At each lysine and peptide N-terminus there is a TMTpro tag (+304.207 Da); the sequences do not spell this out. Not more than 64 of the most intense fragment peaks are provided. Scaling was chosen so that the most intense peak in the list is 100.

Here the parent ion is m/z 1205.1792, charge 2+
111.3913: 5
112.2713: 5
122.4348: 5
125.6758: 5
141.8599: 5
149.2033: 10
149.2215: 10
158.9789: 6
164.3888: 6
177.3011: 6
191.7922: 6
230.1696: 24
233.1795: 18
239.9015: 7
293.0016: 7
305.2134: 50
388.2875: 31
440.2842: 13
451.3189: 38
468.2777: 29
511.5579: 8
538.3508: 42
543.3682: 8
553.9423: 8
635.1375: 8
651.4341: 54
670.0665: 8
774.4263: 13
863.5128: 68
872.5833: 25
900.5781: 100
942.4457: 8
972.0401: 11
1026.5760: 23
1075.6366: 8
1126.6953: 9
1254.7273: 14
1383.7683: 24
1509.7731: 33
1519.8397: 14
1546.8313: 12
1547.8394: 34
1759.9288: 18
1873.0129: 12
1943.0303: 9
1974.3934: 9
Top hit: YKPQEEYPDLSK
ID confidence: secure
Theoretical neutral mass: 2408.3409 Da; Explained intensity: 61%; Bond coverage: 8 of 11; Neutral mass: 2408.344 Da; Termini: one end was not made by the enzyme; Residues the ladder does not order: P3-E5, P8-D9
Interpreted peaks: 451.3189 [y1+], 538.3508 [y2+], 651.4341 [y3+], 863.5128 [y5+], 1026.5760 [y6+], 1509.7731 [y10+], 468.2777 [b1+], 900.5781 [b2+], 1254.7273 [b5+], 1383.7683 [b6+], 1546.8313 [b7+], 440.2842 [a1+], 872.5833 [a2+], 305.2134 [intact tag]

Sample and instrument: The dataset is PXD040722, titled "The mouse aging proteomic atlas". Species of origin: Mus musculus. The sample: strain: C57BL/6J; genotype: wild type; mixed in run: ages 6, 15, 24 and 30 months. Proteolysis: trypsin. Mass spectrometer: Orbitrap Fusion Lumos.